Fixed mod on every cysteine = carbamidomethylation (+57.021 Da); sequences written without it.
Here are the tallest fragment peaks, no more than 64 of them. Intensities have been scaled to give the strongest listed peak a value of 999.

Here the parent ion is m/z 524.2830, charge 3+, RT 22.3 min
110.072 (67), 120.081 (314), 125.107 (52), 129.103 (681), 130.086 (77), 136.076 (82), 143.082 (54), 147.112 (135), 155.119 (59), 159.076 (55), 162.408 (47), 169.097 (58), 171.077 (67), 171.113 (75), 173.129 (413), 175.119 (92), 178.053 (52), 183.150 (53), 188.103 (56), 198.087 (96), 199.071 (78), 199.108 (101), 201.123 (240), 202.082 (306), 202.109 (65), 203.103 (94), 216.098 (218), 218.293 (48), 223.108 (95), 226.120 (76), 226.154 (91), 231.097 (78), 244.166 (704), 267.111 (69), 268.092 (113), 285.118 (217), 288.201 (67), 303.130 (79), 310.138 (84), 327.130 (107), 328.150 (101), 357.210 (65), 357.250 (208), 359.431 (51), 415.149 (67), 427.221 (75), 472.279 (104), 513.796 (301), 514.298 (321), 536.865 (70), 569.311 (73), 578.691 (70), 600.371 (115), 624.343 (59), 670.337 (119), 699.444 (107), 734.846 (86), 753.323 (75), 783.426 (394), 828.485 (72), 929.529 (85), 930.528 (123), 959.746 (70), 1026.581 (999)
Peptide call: LSNTEPTEVKDLPK - very high, 99%
Mods: none; Formula: C68H115N17O25; Matched intensity: 58%; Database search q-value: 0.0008; Protein: Twinfilin-1 (TWF1, B5X2M7); Residues: 215-228; Species: Salmo salar; Stretches of unproven order: L1-S2, N3-E5
Labelled peaks:
110.072 67 ?
120.081 314 ?
125.107 52 ?
129.103 681 y1-H2O
130.086 77 y1-NH3
136.076 82 ?
143.082 54 ?
147.112 135 y1
155.119 59 ?
159.076 55 ?
162.408 47 ?
169.097 58 ?
171.077 67 ?
171.113 75 ?
173.129 413 a2
175.119 92 ?
178.053 52 ?
183.150 53 ?
188.103 56 ?
198.087 96 ?
199.071 78 ?
199.108 101 ?
201.123 240 b2
202.082 306 ?
202.109 65 ?
203.103 94 ?
216.098 218 ?
218.293 48 ?
223.108 95 ?
226.120 76 ?
226.154 91 y2-H2O
231.097 78 ?
244.166 704 y2
267.111 69 ?
268.092 113 ?
285.118 217 int SNT-H2O
288.201 67 ?
303.130 79 int SNT
310.138 84 int TEP-H2O
327.130 107 ?
328.150 101 int TEP
357.210 65 ?
357.250 208 y3
359.431 51 ?
415.149 67 ?
427.221 75 int PTEV
472.279 104 y4
513.796 301 y9²⁺
514.298 321 y9²⁺ 13C
536.865 70 ?
569.311 73 y10-H2O²⁺
578.691 70 ?
600.371 115 y5
624.343 59 ?
670.337 119 int PTEVKD
699.444 107 y6
734.846 86 ?
753.323 75 ?
783.426 394 ?
828.485 72 y7
929.529 85 y8
930.528 123 ?
959.746 70 ?
1026.581 999 y9

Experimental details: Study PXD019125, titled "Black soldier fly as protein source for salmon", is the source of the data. The specimen is from Salmo salar. Conditions of this sample: material: skin mucus; time: 7 weeks of feeding. Proteolysis: trypsin. Instrument = Q Exactive; fragmentation = HCD.